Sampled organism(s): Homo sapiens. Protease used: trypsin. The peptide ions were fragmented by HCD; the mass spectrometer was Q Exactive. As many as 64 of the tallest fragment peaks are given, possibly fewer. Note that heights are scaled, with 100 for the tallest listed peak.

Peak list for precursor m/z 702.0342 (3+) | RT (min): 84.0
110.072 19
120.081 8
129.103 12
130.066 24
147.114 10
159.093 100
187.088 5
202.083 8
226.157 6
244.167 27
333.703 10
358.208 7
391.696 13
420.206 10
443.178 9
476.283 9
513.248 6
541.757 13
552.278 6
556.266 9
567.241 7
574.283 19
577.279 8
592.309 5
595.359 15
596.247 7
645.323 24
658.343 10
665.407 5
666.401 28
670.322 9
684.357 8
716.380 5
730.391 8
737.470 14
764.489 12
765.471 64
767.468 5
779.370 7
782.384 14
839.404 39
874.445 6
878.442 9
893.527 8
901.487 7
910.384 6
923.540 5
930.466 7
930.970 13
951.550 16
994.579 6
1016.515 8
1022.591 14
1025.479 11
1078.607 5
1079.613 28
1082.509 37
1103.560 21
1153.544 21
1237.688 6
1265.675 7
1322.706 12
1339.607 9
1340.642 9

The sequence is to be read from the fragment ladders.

Given a precursor m/z of 702.0342 and a charge of 3+, the neutral mass equals 2103.081 Da.

y ions read from the C-terminal end; the starting point is water plus a proton (19.018):
y1 147.114: +128.096 = K
y2 244.167: +97.053 = P
y3 358.208: +114.041 = N
y5 574.283: +216.075 = tentatively D + T, or E + S, order unknown
y6 645.323: +71.040 = A
y7 782.384: +137.061 = H
y8 839.404: +57.020 = G
y9 1025.479: +186.075 = W
y10 1082.509: +57.030 = G
y11 1153.544: +71.035 = A
y12 1339.607: +186.063 = W
The gap from the last y ion to the whole peptide (MH+) is 764.48, which corresponds to a gap, left open

Series: b; read from: N-terminus; start: a proton (1.007):
b ion 595.359: +594.352 = a gap, left open
b ion 666.401: +71.042 = A
b ion 765.471: +99.070 = V
b ion 951.550: +186.079 = W
b ion 1022.591: +71.041 = A
b ion 1079.613: +57.022 = G
b ion 1265.675: +186.062 = W
b ion 1322.706: +57.031 = G

Result: [594.352]AVWAGWGHA[216.075]NPK, incomplete where a mass is shown.

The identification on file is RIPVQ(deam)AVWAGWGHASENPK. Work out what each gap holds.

RIPVQ(deam) weighs 594.349, for the gap of 594.352.
SE weighs 216.075, for the gap of 216.075.
The peptide's calculated mass is 2103.065 Da.

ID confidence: 95%
Ions assigned:
imm(H)	110.072
y1-H2O	129.103
y1	147.114
imm(W)	159.093
y2-H2O	226.157
y2	244.167
b6^2	333.703
y3	358.208
y7^2	391.696
y8^2	420.206
b8^2	476.283
y9^2	513.248
y10^2	541.757
y5-H2O	556.266
y5	574.283
y11^2	577.279
b5	595.359
y6	645.323
b6	666.401
y12^2	670.322
b13^2	730.391
a7	737.470
b7	765.471
y7	782.384
y8	839.404
b17^2	930.970
b8	951.550
b9	1022.591
y9	1025.479
b10	1079.613
y10	1082.509
y11	1153.544
a11	1237.688
b11	1265.675
b12	1322.706
y12	1339.607